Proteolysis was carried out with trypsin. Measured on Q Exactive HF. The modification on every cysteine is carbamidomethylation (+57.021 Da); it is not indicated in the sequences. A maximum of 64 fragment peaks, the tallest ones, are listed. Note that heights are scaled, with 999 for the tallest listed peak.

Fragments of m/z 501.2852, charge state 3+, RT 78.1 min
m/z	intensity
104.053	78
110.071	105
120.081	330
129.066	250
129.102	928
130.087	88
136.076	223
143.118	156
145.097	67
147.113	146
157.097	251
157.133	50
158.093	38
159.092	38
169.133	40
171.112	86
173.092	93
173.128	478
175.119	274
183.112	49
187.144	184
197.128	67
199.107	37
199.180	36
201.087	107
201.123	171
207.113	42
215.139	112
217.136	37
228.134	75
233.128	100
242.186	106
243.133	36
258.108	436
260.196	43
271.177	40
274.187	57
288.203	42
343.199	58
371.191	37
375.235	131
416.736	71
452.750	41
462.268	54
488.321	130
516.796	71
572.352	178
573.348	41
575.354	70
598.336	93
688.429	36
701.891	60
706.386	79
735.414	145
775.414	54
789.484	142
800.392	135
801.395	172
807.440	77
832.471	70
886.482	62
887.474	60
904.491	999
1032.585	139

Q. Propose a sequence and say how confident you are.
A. VGAEIKPTSMLSLR
Probability correct: 99%

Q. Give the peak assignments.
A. 904.491 y8+, 129.102 a2+, 173.128 LS-CO internal, 258.108 GAE internal, 175.119 y1+, 157.097 b2+, 129.066 GA internal, 201.123 LS internal, 1032.585 y9+, 375.235 y3+, 488.321 y4+, 215.139 EI-CO internal, 201.087 AE internal, 242.186 IK internal, 173.092 AE-CO internal, 171.112 PT-CO internal, 706.386 y6+, 104.053 M immonium, 807.440 y7+, 228.134 b3+, 516.796 y9++, 886.482 y8-H2O+, 701.891 y13++, 183.112 LS-H2O internal, 288.203 y2+, 452.750 y8++, 271.177 y2-NH3+, 158.093 y1-NH3+, 199.107 PT internal, 371.191 GAEI internal, 243.133 EI internal

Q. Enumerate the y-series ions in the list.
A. y1, y2, y3, y4, y6, y7, y8, y9 and y13.

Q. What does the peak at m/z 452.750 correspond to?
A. It is y8++ at m/z 452.750: the last 8 residues (PTSMLSLR), charge 2+.

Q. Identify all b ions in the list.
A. b2 and b3.

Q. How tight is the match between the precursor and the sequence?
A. A theoretical m/z of 501.2851 puts the error at +0.2 ppm.